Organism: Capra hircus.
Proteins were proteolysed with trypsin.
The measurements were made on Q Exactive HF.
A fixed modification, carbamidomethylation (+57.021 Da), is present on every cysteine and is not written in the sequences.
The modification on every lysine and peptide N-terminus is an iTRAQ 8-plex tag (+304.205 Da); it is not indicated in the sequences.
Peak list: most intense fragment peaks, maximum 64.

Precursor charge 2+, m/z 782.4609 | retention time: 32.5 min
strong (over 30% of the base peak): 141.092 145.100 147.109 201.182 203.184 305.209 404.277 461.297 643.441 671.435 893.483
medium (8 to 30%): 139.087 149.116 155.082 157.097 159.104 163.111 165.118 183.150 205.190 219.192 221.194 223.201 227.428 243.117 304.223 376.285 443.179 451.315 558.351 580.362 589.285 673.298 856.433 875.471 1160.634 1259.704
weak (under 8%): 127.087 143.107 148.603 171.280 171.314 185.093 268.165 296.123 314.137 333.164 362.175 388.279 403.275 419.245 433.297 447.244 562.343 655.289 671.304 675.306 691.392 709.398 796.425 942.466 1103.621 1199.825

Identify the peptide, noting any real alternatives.
VGPIPSEEK, 0.99

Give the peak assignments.
268.165 is int. GPI, 305.209 is tag ion, 376.285 is a1, 404.277 is b1, 447.244 is y5++, 451.315 is y1, 461.297 is b2, 558.351 is b3, 562.343 is y2-H2O, 580.362 is y2, 643.441 is a4, 671.435 is b4, 691.392 is y3-H2O, 709.398 is y3, 796.425 is y4, 875.471 is y5-H2O, 893.483 is y5, 1103.621 is y7, 1160.634 is y8

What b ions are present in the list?
b1, b2, b3 and b4.